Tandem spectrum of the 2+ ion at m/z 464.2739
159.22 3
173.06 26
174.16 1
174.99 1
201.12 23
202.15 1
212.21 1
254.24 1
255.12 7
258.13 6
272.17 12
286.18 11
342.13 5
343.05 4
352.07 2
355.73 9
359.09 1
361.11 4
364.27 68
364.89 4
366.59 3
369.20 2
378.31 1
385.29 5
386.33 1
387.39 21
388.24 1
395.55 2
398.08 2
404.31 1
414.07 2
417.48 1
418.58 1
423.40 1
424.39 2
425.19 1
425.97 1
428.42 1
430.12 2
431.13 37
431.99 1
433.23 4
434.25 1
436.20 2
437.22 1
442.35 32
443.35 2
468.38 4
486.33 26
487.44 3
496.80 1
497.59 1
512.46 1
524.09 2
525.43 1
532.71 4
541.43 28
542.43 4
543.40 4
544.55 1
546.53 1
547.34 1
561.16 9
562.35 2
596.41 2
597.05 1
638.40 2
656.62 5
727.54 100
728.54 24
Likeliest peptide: TVWVGLPR 99%
Mods: none
Elemental formula: C44H70N12O10
Calculated monoisotopic mass: 926.5338 Da
Precursor error: -0.6 ppm
Intensity explained: 72%
Bond coverage: 5 of 7
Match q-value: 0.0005
From protein: Alpha-2-macroglobulin like 1 (A2ML1, A0A8V0ZQ48)
Taxon: Gallus gallus
Neutral mass: 926.533 Da
Ions assigned: 159.22 -> W immonium, 173.06 -> a2, 201.12 -> b2, 255.12 -> y2-NH3, 272.17 -> y2, 364.27 -> y6^2, 385.29 -> y3, 386.33 -> y3 M+1, 387.39 -> b3, 388.24 -> b3 M+1, 442.35 -> y4, 443.35 -> y4 M+1, 468.38 -> b4-H2O, 486.33 -> b4, 487.44 -> b4 M+1, 541.43 -> y5, 542.43 -> y5 M+1, 543.40 -> b5, 544.55 -> b5 M+1, 727.54 -> y6, 728.54 -> y6 M+1

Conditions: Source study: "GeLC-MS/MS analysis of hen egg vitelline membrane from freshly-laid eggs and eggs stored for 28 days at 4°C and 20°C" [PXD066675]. The origin of the sample is Gallus gallus. Sample details: strain: Lohmann Tradition laying hens; material: egg vitelline membrane; time: 28 days storage; treatment: storage at 4 °C. The peptides come from proteins digested with trypsin. Instrument for these spectra: LTQ Orbitrap Velos. Fragment masses are of low resolution, good to about 0.5 m/z.